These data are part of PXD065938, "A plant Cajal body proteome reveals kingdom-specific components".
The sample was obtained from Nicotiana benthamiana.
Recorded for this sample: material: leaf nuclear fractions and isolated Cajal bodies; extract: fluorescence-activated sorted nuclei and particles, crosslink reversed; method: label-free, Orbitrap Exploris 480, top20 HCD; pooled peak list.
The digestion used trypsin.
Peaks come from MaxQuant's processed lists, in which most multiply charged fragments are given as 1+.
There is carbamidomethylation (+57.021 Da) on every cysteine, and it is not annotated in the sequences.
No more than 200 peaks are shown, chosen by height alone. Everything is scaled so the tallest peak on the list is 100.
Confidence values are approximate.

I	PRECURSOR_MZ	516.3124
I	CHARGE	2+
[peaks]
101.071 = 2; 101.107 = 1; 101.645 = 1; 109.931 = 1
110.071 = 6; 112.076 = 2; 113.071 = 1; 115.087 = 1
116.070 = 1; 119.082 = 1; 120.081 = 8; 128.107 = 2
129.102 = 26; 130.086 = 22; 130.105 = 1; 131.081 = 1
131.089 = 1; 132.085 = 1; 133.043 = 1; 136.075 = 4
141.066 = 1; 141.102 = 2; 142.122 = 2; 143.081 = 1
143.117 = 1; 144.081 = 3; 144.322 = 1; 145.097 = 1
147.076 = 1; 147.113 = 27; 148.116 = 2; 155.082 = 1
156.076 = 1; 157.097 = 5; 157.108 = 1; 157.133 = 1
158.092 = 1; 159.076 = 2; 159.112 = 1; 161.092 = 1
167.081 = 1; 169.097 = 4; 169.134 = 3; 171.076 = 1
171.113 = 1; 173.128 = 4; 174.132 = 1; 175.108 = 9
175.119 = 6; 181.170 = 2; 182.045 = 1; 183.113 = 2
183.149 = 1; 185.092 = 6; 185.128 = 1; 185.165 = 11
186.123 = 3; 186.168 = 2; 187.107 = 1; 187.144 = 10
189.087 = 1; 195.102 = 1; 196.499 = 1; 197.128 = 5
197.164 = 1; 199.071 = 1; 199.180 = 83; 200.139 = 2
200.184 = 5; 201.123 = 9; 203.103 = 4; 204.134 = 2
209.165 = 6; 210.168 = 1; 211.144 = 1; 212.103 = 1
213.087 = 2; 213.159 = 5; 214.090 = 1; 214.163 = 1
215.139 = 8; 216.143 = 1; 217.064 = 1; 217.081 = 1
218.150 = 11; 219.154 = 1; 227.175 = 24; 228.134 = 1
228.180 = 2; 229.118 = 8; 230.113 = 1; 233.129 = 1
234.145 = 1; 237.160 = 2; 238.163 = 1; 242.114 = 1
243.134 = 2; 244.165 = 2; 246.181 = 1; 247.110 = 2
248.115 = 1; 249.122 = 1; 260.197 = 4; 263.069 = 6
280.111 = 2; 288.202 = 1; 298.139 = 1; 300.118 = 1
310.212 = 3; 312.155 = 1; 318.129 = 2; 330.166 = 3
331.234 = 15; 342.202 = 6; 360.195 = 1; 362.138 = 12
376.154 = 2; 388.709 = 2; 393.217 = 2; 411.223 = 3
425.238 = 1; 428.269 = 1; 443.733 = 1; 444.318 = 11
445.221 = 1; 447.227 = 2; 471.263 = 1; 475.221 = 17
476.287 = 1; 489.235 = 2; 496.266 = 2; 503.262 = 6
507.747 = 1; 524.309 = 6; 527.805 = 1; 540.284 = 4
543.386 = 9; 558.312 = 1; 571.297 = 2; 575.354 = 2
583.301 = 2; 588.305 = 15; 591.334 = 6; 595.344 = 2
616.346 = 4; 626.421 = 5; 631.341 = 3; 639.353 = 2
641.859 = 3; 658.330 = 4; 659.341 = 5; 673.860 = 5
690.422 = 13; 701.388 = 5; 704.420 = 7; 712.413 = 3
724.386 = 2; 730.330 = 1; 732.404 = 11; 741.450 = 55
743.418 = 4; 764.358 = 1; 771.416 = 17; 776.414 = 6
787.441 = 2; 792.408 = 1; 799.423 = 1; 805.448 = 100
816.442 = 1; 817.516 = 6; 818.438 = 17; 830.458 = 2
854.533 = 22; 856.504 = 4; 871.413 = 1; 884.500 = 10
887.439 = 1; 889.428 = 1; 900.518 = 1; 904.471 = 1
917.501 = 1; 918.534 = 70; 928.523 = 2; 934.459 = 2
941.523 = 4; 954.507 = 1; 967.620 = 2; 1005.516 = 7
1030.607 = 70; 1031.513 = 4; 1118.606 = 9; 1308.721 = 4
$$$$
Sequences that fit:
1) ILDM(ox)VLLAK (tentative, 60%)
2) ILDM(ox)VILAK (speculative, 35%)
Fragment assignments (top candidate):
805.448  y7
199.180  a2
918.534  y8
741.450  y7-CH4SO
147.113  y1
129.102  y1-H2O
227.175  b2
130.086  y1-NH3
854.533  y8-CH4SO
475.221  LDM(ox)V internal
331.234  y3
588.305  b5
690.422  y6
362.138  DM(ox)V internal
218.150  y2
185.165  VL-CO internal
444.318  y4
543.386  y5
201.123  y2-NH3
229.118  LD internal
263.069  DM(ox) internal
209.165  b2-H2O
524.309  b5-CH4SO
342.202  b3
626.421  y6-CH4SO
701.388  b6
200.184  a2 M+1
213.159  VL internal
376.154  LDM(ox) internal
200.139  y2-H2O
186.168  VL-CO internal M+1
148.116  y1 M+1
489.235  b4
247.110  M(ox)V internal
228.180  b2 M+1
787.441  y7-H2O
157.133  LA-CO internal
425.238  b4-CH4SO
900.518  y8-H2O
360.195  M(ox)VL internal
130.105  y1-H2O M+1
185.128  LA internal
210.168  b2-H2O M+1
214.163  VL internal M+1
219.154  y2 M+1
131.089  y1-NH3 M+1
101.107  immonium K
248.115  M(ox)V internal M+1